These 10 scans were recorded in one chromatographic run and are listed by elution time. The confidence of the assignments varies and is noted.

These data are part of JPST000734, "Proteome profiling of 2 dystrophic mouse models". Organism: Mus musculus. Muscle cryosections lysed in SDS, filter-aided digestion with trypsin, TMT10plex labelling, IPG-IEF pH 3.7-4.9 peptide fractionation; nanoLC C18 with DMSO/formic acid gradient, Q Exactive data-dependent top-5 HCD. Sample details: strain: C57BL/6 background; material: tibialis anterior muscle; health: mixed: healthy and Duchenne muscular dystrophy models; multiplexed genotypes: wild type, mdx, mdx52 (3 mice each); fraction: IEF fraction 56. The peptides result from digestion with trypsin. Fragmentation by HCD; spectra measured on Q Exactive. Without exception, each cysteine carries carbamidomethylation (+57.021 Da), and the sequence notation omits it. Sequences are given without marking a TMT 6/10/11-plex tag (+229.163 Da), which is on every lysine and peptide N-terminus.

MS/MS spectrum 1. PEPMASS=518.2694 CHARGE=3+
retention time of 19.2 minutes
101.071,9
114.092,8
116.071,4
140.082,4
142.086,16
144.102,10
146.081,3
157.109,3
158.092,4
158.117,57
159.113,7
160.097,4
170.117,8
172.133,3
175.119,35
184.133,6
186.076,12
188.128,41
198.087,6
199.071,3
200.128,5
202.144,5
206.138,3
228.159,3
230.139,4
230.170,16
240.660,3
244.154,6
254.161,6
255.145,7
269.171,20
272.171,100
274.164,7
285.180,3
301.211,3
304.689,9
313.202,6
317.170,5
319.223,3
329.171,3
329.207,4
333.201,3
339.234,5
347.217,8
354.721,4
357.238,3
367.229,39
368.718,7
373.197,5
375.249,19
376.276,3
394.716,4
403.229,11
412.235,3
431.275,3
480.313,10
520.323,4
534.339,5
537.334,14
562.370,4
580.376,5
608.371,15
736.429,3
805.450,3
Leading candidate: HIGAQSVEDDPR
Certainty: 99%
Modifications: only the fixed ones
Molecular formula: C62[13C]4H106N19[15N]O23
Precursor mass error: +1.3 ppm
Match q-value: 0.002
Source protein: Nebulin (Neb, A0A571BF58)
Taxon: Mus musculus
Peptide ends: one end was not made by the enzyme
Fragment ions:
y2	272.171
b1	367.229
y1	175.119
b3^2	269.171
tag ion	230.170
b4	608.371
b3	537.334
b6-H2O^2	403.229
b2	480.313
Imm-Q	101.071
b4^2	304.689
y2-NH3	255.145
b5^2	368.718
y2-H2O	254.161
a4	580.376
a1	339.234
y1-NH3	158.092
b6-H2O	805.450
b2^2	240.660
b5	736.429
b6^2	412.235
y1-H2O	157.109

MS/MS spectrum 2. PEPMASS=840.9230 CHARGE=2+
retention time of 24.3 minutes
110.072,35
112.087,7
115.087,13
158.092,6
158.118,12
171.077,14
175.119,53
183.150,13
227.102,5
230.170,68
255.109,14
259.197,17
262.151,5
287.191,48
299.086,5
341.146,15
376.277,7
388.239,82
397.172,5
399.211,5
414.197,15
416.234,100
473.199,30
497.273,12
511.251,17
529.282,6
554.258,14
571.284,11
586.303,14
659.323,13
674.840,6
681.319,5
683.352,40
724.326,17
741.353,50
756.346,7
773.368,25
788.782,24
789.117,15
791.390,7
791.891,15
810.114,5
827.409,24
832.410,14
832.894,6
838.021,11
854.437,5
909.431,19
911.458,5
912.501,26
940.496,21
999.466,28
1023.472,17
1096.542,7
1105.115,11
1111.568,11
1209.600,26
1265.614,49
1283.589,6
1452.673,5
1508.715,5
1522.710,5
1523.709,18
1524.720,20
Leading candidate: GEP(+15.99)GPSGLP(+15.99)GPP(+15.99)GER
Certainty: 70%
Lower-ranked matches: something else (30%)
Fragment ions:
b2	416.234
a2	388.239
tag ion	230.170
y1	175.119
y7	741.353
y13	1265.614
b1	287.191
b5	683.352
a8	912.501
b7	827.409
b8	940.496
y7-NH3	724.326
a1	259.197
b4	586.303
int. P(+15.99)G	171.077
y5-NH3	554.258
parent-NH3^2	832.410
y5	571.284
Imm-R-NH3	112.087
b3	529.282
y1-NH3	158.092
int. EP(+15.99)GP	397.172
y9	911.458
y8	854.437

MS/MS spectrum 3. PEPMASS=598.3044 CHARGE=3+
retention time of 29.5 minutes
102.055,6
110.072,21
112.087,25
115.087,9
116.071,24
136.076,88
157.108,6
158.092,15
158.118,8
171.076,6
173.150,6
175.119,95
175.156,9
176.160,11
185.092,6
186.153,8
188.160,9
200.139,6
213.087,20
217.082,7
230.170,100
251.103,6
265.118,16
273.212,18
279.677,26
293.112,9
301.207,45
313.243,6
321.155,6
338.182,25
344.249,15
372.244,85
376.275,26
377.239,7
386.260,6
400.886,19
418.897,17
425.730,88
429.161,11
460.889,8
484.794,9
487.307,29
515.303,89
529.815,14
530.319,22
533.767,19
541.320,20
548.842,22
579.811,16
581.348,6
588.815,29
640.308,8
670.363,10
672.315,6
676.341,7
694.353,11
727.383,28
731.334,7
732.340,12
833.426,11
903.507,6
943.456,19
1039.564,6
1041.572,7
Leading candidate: AAE(+14.02)PDTDYENLRR
Certainty: 90%
Modifications: methylation on E3
Molecular formula: C73[13C]4H122N21[15N]O27
Precursor mass error: -2.3 ppm
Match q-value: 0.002
Source protein: Ryanodine receptor 1 (Ryr1, E9PZQ0)
Taxon: Mus musculus
Fragment ions:
tag ion	230.170
y1	175.119
b3	515.303
y6^2	425.730
Imm-Y	136.076
b2	372.244
b1	301.207
a3	487.307
b5	727.383
y4^2	279.677
Imm-R-NH3	112.087
int. PD	213.087
y4-NH3	541.320
y8^2	533.767
b7	943.456
a1	273.212
int. YE-CO	265.118
a2	344.249
y1-NH3	158.092
int. PDTD	429.161
y6-NH3	833.426
y5-NH3	670.363
int. YE	293.112
int. DT	217.082
int. PD-CO	185.092
y1-H2O	157.108
Imm-E	102.055

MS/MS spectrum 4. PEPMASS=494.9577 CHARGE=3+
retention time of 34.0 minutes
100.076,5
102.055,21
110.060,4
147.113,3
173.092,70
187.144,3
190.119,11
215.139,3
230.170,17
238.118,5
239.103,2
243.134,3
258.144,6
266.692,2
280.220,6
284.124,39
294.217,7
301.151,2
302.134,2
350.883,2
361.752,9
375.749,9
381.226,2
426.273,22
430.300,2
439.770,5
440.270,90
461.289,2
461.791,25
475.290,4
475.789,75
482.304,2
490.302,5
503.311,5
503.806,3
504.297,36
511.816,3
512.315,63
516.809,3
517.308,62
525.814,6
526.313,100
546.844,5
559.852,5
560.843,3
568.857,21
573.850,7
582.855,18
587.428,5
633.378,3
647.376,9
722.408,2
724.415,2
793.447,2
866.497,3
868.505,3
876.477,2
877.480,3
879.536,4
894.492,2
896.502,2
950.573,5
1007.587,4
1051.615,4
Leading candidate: not identified

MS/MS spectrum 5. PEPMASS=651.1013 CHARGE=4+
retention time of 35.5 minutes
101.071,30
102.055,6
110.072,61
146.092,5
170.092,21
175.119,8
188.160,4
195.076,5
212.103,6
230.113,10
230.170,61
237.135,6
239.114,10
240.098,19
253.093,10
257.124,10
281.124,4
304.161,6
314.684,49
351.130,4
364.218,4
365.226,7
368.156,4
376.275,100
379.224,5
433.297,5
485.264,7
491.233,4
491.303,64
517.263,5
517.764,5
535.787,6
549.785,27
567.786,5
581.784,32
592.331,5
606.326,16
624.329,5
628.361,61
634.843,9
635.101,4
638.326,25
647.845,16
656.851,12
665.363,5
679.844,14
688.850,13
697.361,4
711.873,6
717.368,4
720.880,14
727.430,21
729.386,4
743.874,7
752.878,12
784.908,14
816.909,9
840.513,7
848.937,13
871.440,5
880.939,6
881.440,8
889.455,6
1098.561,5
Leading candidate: LREEM(+15.99)EEITQQQLVHDK isolated at M+1
Certainty: 99%
Modifications: oxidation on M5
Molecular formula: C105[13C]8H188N28[15N]2O37S
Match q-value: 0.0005
Source protein: Serine/threonine-protein kinase mTOR (Mtor, Q9JLN9)
Taxon: Mus musculus
Fragment ions:
y1	376.275
y2	491.303
y3	628.361
Imm-H	110.072
tag ion	230.170
y3^2	314.684
b7^2	581.784
Imm-Q	101.071
b8^2	638.326
y4	727.430
b9-H2O^2	679.844
b9^2	688.850
b10^2	752.878
int. QQ	257.124
int. TQ	230.113
int. HD	253.093
b11^2	816.909
b12^2 13C	881.440
y5	840.513
b10-H2O^2	743.874
int. TQ-H2O	212.103
int. VH	237.135
Imm-E	102.055
b12^2	880.939
b7-CH4SO	1098.561
b4^2	379.224
b6^2 13C	517.764
b6^2	517.263
y4^2	364.218

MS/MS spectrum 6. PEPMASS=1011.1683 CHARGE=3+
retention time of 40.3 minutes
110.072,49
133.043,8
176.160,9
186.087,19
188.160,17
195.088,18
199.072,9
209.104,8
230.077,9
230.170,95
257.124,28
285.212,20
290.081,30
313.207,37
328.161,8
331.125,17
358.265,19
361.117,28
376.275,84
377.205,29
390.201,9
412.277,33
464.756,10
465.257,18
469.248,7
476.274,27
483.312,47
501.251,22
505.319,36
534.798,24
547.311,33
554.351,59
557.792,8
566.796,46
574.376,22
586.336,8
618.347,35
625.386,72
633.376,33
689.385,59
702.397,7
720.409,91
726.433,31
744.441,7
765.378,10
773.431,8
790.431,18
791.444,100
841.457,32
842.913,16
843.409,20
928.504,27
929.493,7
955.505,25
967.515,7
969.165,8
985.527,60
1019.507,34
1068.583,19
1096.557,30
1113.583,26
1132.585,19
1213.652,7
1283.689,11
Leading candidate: M(+15.99)VAAATN(+0.98)NLCEAANAAVQGHASQEK
Certainty: 55%
Lower-ranked matches: M(+15.99)VAAATNN(+0.98)LCEAANAAVQGHASQEK (45%)
Same sequence; the site is what is uncertain.
Source protein: Talin-1 (Tln1, P26039)
Taxon: Mus musculus
Fragment ions (top candidate):
y5	791.444
tag ion	230.170
y4	720.409
y1	376.275
b5-CH4SO	625.386
y7	985.527
b4-CH4SO	554.351
b5	689.385
Imm-H	110.072
b3-CH4SO	483.312
y2	505.319
b4	618.347
b8	1019.507
b3	547.311
y3	633.376
b2-CH4SO	412.277
b7-CH4SO	841.457
b6-CH4SO	726.433
int. CE	290.081
y8-NH3	1096.557
b1	377.205
int. CEA	361.117
int. AAN	257.124
y6	928.504
b2	476.274
y8	1113.583
b8-CH4SO	955.505
b9	1132.585
int. AN	186.087
b9-CH4SO	1068.583
y1-H2O	358.265
int. GH	195.088
b6	790.431
int. TN(+0.98)N	331.125
y10	1283.689
y6^2	464.756
int. N(+0.98)N	230.077
Imm-C(cam)	133.043
int. AANA	328.161
y5-H2O	773.431
int. HA	209.104
y7-H2O	967.515
y4-H2O	702.397

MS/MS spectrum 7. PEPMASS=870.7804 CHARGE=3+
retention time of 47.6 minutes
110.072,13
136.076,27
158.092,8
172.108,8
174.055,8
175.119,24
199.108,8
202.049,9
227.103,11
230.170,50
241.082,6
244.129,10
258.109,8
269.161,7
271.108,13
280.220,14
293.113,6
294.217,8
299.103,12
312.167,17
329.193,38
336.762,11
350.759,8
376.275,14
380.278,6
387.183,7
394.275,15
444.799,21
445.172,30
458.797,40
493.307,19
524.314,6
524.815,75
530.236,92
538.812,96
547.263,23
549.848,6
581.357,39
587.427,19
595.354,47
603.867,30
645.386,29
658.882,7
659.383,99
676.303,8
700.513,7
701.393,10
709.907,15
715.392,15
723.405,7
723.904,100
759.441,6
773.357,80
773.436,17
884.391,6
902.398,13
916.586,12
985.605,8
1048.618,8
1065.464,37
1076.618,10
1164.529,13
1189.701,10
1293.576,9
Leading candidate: KLSECLQEVYEPEW(+31.99)PGR
Certainty: 90%
Modifications: dioxidation on W14
Molecular formula: C110[13C]8H182N26[15N]2O36S
Precursor mass error: -0.3 ppm
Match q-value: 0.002
Source protein: Myc box-dependent-interacting protein 1 (Bin1, O08539)
Taxon: Mus musculus
Fragment ions:
b8^2	723.904
b7^2	659.383
b5^2	538.812
y4-NH3	530.236
y6	773.357
tag ion	230.170
b6^2	595.354
b4^2	458.797
y3	329.193
y8	1065.464
int. PEW(+31.99)	445.172
Imm-Y	136.076
y1	175.119
y4	547.263
b1	587.427
b9^2	773.436
y3-NH3	312.167
b8-NH3^2	715.392
b3^2	394.275
y7	902.398
y9	1164.529
b4	916.586
int. EP	227.103
b5	1076.618
b6	1189.701
y10	1293.576
y5	676.303
int. QE	258.109
b2^2	350.759
y1-NH3	158.092
a5	1048.618
int. EP-CO	199.108
b1^2	294.217
y6^2	387.183
b2	700.513
y7-H2O	884.391
int. YE	293.113

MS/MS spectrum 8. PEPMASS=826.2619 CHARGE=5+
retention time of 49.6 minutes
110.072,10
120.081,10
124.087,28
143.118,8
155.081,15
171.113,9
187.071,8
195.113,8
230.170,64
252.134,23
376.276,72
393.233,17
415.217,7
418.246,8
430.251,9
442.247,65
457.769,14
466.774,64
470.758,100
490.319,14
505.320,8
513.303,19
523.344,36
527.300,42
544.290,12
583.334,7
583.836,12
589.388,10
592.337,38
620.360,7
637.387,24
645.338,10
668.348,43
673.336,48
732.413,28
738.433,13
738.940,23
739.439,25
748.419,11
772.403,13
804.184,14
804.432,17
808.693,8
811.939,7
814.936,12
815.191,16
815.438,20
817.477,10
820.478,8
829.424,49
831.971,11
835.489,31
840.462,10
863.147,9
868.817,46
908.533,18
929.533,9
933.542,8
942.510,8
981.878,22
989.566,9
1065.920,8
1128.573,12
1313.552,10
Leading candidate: AENEVGIGEPSLPSRPVVAKDPIEPPGPPTNFK isolated at M+1
Certainty: 99%
Modifications: only the fixed ones
Molecular formula: C178[13C]12H304N43[15N]3O55
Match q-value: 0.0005
Source protein: Titin (Ttn, A2ASS6)
Taxon: Mus musculus
Fragment ions:
y1	376.276
tag ion	230.170
y6^2	466.774
b6	829.424
b4	673.336
b21^3	868.817
y9^2	592.337
y2	523.344
y5	835.489
y4 13C	739.439
y3	637.387
int. PPG	252.134
b24^3	981.878
int. PG	155.081
y6-H2O^2	457.769
b5	772.403
y4	738.433
y9-H2O^2 13C	583.836
b3	544.290
b9	1128.573
Imm-F	120.081
y5-H2O	817.477
a4	645.338
y7	989.566
int. GI	171.113
b2	430.251
int. GE	187.071
b7	942.510
y5^2	418.246
int. GI-CO	143.118
int. PP	195.113
y9-H2O^2	583.334
y3-NH3	620.360

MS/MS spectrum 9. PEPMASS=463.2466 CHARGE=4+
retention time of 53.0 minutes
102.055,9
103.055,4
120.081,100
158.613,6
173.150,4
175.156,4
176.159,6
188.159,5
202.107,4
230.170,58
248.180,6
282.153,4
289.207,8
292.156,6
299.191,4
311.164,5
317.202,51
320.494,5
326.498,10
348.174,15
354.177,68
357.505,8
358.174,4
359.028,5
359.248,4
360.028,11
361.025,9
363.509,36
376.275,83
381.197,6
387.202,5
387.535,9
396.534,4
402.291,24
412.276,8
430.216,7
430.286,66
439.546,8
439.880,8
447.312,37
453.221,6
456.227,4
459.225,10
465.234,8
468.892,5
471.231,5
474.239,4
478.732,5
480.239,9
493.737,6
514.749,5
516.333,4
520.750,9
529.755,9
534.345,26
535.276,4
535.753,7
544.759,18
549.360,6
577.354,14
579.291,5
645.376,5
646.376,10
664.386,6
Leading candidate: SLFSSIGEVESAK with a calcium ion in place of two protons (+37.947 Da) (unlocalised)
Certainty: 90%
Source protein: ELAV-like protein 1 (Elavl1, P70372)
Taxon: Mus musculus
Fragment ions:
Imm-F	120.081
y1	376.275
b2	430.286
tag ion	230.170
b1	317.202
y2	447.312
y3	534.345
a2	402.291
b3	577.354
b4-H2O	646.376
Imm-E	102.055
b2-H2O	412.276
a1	289.207
b4	664.386
a3	549.360
y7^2	493.737
y4-H2O	645.376
y3-H2O	516.333
y1-NH3	359.248

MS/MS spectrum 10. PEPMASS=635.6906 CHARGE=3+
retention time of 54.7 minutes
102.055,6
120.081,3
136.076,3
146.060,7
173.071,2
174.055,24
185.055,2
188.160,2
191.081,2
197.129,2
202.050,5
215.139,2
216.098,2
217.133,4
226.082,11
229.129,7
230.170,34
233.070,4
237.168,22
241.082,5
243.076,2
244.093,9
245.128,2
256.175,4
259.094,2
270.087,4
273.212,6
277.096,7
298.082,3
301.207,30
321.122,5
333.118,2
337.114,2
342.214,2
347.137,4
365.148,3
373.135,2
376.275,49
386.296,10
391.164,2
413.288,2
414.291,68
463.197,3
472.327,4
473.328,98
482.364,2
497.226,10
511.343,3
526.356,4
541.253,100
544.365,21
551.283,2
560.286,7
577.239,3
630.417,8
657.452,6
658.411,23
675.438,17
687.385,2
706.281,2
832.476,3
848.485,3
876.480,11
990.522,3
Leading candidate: ALPFW(+31.99)NEEIAPK
Certainty: 90%
Modifications: dioxidation on W5
Molecular formula: C84[13C]8H139N17[15N]2O24
Precursor mass error: +2.6 ppm
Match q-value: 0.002
Source protein: Phosphoglycerate mutase 2 (Pgam2, O70250)
Taxon: Mus musculus
Fragment ions:
y2	473.328
b2	414.291
y1	376.275
tag ion	230.170
b1	301.207
b4	658.411
y2^2	237.168
y3	544.365
int. NE-H2O	226.082
b5	876.480
a2	386.296
int. NE	244.093
a4	630.417
a1	273.212
y4	657.452
Imm-E	102.055
int. EE-H2O	241.082
int. PF-CO	217.133
y3-H2O	526.356
int. PFW(+31.99)	463.197
b6	990.522
a5	848.485
b3	511.343
int. PFW(+31.99)N	577.239
Imm-F	120.081
int. PFW(+31.99)NE	706.281
int. EE	259.094
int. NE-CO	216.098
int. W(+31.99)N	333.118
int. NEE	373.135
int. PF	245.128